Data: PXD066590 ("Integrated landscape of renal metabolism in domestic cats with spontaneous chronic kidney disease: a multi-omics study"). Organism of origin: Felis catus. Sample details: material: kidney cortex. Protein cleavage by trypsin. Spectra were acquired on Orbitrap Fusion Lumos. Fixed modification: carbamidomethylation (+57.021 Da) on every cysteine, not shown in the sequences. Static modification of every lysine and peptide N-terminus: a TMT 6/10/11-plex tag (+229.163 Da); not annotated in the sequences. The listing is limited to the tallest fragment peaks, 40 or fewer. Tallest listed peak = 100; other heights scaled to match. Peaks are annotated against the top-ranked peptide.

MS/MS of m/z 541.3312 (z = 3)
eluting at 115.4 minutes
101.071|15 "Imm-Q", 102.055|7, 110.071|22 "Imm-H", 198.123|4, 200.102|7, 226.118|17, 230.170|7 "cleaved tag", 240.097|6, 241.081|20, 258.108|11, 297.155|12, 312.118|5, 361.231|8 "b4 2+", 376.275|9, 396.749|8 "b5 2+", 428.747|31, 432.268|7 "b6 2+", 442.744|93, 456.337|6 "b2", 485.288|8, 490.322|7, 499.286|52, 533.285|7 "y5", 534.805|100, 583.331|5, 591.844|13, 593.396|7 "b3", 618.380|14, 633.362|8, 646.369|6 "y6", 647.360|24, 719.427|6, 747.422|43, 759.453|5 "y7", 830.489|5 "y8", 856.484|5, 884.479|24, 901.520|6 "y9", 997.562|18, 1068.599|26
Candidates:
1. LIHQAALLGGMIR (prob. 90%)
Modifications: only the fixed ones
Chemical formula: C70[13C]4H129N20[15N]O17S
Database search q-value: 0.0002
Source protein: thioredoxin-disulfide reductase (NADPH) (TXNRD2, A0ABI7ZIH2)
Observed mass: 1620.972 Da
Residues whose order the peaks leave open: L1-I2, G9-R13